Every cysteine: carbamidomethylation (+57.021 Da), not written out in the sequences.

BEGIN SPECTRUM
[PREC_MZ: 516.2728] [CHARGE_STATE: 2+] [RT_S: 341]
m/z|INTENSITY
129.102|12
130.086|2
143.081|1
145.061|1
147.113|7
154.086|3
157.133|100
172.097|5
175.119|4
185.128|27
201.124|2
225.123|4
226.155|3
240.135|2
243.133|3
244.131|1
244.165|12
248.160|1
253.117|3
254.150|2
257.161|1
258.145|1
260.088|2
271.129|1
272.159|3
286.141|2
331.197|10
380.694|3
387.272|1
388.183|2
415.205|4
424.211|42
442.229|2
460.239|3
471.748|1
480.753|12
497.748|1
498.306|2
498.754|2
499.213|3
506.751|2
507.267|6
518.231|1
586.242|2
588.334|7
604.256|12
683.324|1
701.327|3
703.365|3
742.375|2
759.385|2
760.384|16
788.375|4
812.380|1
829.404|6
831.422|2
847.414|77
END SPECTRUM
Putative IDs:
#1 AISGDKESPK (confident)
Error: +1.5 ppm
Intensity explained: 85%
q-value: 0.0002
Measured neutral mass: 1030.531 Da
Residues the ladder does not order: none
Assignments:
129.102  y1-H2O+
130.086  y1-NH3+
145.061  int SG
147.113  y1+
157.133  a2+
185.128  b2+
201.124  int IS
226.155  y2-H2O+
240.135  int KE-H2O
244.131  int DK
244.165  y2+
254.150  b3-H2O+
258.145  int KE
260.088  int SGD
272.159  b3+
331.197  y3+
380.694  y7++
388.183  int SGDK
415.205  y8-H2O++
424.211  y8++
442.229  y4-H2O+
460.239  y4+
471.748  y9-H2O++
480.753  y9++
507.267  precursor-H2O++
588.334  y5+
703.365  y6+
742.375  y7-H2O+
760.384  y7+
788.375  b8+
829.404  y8-H2O+
847.414  y8+

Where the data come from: The sample originates from Marchantia polymorpha. The sample: run type: fraction series; material: thallus with rhizoids; pooled conditions: Tak-1, Tak-2, Mpfer-1, Mpmri-1; extract: strong cation exchange fractionation; fraction: SCX fraction 5. Cleaved with trypsin. Spectra from Q Exactive Plus, fragmentation method HCD.